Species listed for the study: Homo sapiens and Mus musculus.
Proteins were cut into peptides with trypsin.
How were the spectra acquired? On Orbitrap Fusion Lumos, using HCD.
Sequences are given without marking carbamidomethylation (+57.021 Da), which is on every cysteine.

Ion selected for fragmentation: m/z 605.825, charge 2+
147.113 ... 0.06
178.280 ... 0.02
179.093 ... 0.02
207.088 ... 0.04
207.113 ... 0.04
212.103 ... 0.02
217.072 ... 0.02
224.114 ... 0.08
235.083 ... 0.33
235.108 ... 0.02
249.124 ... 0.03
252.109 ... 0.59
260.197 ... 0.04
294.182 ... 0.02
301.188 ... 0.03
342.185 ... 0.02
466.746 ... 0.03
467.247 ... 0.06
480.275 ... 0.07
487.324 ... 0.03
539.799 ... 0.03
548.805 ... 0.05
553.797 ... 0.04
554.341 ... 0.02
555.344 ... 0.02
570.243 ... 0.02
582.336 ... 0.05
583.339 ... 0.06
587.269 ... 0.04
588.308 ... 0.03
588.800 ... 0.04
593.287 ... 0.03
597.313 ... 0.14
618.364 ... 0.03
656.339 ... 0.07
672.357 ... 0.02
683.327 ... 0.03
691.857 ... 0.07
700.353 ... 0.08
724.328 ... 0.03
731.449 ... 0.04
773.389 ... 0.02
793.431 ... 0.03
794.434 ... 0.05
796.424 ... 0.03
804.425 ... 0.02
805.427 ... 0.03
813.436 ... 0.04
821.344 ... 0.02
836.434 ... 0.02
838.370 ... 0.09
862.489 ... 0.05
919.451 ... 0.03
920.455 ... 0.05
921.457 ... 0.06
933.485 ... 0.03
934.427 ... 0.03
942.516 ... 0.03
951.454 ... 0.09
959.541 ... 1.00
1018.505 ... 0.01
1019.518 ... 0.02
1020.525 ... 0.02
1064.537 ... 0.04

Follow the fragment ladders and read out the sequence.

The neutral mass is 1209.635 Da for the 2+ precursor at m/z 605.825.

y ladder from the C-terminus, baseline water + proton = 19.018:
y1 147.113: +128.095 = K
y2 260.197: +113.084 = L/I
y4 487.324: +227.127 = a mass that would fit A + R, or L/I + N, or Q + V
y5 618.364: +131.040 = M
y6 731.449: +113.085 = L/I
y7 862.489: +131.040 = M
y8 959.541: +97.052 = P
Step from the final y ion to the whole peptide (MH+): 251.10 = a mass that would fit H + N

The b ladder begins at 1.007 (a proton) and is read from the N-terminus:
b2 252.109: +251.102 = a mass that would fit H + N
b ion 593.287: +341.178 = residues left unassigned
b ion 724.328: +131.041 = M
b ion 838.370: +114.042 = N
b ion 951.454: +113.084 = L/I
b ion 1064.537: +113.083 = L/I
Final b -> MH+ less water: 128.10 = K

The steps fix (251.102 Da)PMLMNLLK, where a mass stands for residues that they leave open. L stands for leucine or isoleucine, which have the same mass.

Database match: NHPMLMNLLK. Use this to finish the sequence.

The gap of 251.102 is NH, calculated 251.102.
Total: 1209.636 Da calculated, 1209.635 Da from the precursor.

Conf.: 0.99
Peak identities: 147.113 -> y1+, 224.114 -> a2+, 235.083 -> b2-NH3+, 252.109 -> b2+, 260.197 -> y2+, 342.185 -> PML internal, 480.275 -> y8++, 487.324 -> y4+, 548.805 -> y9++, 587.269 -> PMLMN internal, 593.287 -> b5+, 597.313 -> p-NH3++, 618.364 -> y5+, 700.353 -> PMLMNL internal, 724.328 -> b6+, 731.449 -> y6+, 821.344 -> b7-NH3+, 838.370 -> b7+, 862.489 -> y7+, 934.427 -> b8-NH3+, 942.516 -> y8-NH3+, 951.454 -> b8+, 959.541 -> y8+, 1064.537 -> b9+